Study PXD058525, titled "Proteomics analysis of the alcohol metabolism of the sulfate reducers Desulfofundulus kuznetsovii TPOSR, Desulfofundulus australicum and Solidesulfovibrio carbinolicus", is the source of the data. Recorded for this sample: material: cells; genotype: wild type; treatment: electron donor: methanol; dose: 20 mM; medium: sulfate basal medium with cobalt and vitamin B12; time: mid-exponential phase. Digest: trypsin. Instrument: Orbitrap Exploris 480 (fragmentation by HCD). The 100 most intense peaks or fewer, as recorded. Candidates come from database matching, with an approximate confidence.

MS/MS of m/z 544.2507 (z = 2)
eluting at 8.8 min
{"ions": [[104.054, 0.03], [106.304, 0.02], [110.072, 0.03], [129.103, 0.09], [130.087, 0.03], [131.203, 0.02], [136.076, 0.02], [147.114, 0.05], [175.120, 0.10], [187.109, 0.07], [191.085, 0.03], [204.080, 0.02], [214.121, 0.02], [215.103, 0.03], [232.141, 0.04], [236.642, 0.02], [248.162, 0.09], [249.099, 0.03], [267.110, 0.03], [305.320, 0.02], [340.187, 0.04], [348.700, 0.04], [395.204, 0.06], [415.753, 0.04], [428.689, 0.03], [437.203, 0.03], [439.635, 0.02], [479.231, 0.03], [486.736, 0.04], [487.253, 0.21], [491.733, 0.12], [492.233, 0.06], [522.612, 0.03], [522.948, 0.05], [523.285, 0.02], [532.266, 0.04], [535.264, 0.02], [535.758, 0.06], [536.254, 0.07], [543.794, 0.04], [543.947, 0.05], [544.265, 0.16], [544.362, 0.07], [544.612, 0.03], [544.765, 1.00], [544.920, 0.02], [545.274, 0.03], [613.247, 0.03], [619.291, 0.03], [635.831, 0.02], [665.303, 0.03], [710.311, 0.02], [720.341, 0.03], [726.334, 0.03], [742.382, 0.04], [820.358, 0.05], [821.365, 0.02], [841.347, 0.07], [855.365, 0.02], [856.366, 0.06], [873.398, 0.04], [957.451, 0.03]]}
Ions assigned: [(175.12, "y1 +R"), (232.14, "y2 +G"), (395.20, "y3 +Y"), (532.27, "y4 +H"), (619.29, "y5 +S"), (720.34, "y6 +T"), (873.40, "y7 +H(ox)"), (437.20, "y7(2+)"), (486.74, "y8(2+) +V"), (215.10, "b2 +DV"), (856.37, "b7"), (428.69, "b7(2+)"), (187.11, "a2"), (110.07, "Imm-H"), (136.08, "Imm-Y")]
Candidate: DVH(ox)TSHYGR - fairly high, 90%
Elemental formula: C45H66N16O16
Share of listed intensity explained: 18%
Backbone bonds with an ion: 8 of 8
Neutral mass: 1086.487 Da
Order not fixed by the main ion series: none